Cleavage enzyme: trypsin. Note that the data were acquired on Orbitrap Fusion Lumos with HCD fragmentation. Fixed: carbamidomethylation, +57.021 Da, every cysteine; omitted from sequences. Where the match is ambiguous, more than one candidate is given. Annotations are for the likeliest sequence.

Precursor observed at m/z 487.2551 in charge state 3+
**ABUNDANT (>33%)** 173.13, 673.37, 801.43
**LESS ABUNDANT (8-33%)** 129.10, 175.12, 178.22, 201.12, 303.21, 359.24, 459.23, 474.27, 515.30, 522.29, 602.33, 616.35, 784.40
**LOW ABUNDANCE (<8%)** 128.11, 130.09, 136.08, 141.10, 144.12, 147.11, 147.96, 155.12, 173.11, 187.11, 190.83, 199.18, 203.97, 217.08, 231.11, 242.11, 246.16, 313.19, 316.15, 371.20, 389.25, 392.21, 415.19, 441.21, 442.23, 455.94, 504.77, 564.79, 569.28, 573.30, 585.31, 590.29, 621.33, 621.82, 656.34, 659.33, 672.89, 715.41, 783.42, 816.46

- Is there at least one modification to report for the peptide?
  Yes. Modification list: a diglycine remnant of ubiquitin on K5.

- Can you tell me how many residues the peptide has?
  It has 12 residues.

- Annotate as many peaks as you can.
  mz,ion
175.12,y1+ +R
246.16,y2+ +A
359.24,y3+ +L
474.27,y4+ +D
602.33,y5+ +Q
673.37,y6+ +A
801.43,y7+ +Q
522.29,y8++ +K[GG]
201.12,b2+ +TV
316.15,b3+ +D
659.33,b5+ +TK[GG]
585.31,y5-NH3+
656.34,y6-NH3+
783.42,y7-H2O+
784.40,y7-NH3+
392.21,y7-H2O++
621.33,y10-H2O++
621.82,y10-NH3++
173.13,a2+
217.08,int(DT)
371.20,int(K[GG]Q)

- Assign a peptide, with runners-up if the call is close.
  {"TVDTK[GG]QAQDLAR": "very strong"}

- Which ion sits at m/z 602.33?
  The signal at m/z 602.33 corresponds to y5+, namely the last 5 residues (QDLAR), charge 1+.

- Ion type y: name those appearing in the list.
  y1, y2, y3, y4, y5, y6, y7 and y8.

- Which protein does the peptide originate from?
  GTPase KRas (KRAS, P01116), residues 124 to 135.